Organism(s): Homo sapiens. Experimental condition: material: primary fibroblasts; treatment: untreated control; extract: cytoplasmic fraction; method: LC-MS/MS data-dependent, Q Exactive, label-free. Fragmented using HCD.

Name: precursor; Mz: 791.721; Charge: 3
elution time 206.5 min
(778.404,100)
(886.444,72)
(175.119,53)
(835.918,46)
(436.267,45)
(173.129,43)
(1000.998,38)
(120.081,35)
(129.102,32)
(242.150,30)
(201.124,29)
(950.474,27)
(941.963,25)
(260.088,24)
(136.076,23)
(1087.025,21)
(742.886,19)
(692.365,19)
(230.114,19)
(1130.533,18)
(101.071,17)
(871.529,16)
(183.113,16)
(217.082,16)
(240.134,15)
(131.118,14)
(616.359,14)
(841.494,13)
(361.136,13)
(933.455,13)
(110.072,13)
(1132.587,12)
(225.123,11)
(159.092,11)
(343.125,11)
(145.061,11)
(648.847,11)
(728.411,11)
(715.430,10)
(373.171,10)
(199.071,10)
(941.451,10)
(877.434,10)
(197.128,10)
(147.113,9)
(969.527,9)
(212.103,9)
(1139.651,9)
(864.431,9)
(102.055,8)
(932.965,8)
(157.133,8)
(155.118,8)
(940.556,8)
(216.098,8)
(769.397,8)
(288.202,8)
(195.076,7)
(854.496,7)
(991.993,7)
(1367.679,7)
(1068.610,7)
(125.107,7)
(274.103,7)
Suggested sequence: LSGDTQTDATSFYDRVWAAIR [99%]
Formula: C104H157N29O35; Calculated monoisotopic mass: 2372.1397 Da; Explained intensity: 77%; Source protein: Glucosidase 2 subunit beta (PRKCSH, P14314); Location: 257-277; Order not shown by the fragments: G3-D4, F12-D14, W17-A19
Peak identities:
Q immonium 101.071
F immonium 120.081
Y immonium 136.076
internal SG 145.061
W immonium 159.092
a2 173.129
y1 175.119
b2-H2O 183.113
internal DT-H2O 199.071
b2 201.124
internal TQ-H2O 212.103
internal DT 217.082
internal TQ 230.114
b3-H2O 240.134
internal SGD 260.088
internal GDT 274.103
y2 288.202
internal SGDT 361.136
b4 373.171
y7^2 436.267
y5 616.359
y10^2 648.847
y11^2 692.365
y6 715.430
y12^2 742.886
y13-H2O^2 769.397
y13^2 778.404
y14^2 835.918
y7-NH3 854.496
y7 871.529
y15-H2O^2 877.434
y15^2 886.444
y16-NH3^2 941.963
y16^2 950.474
y8-NH3 969.527
y17-H2O^2 991.993
y17^2 1000.998
y19^2 1087.025
y20^2 1130.533
y9-NH3 1132.587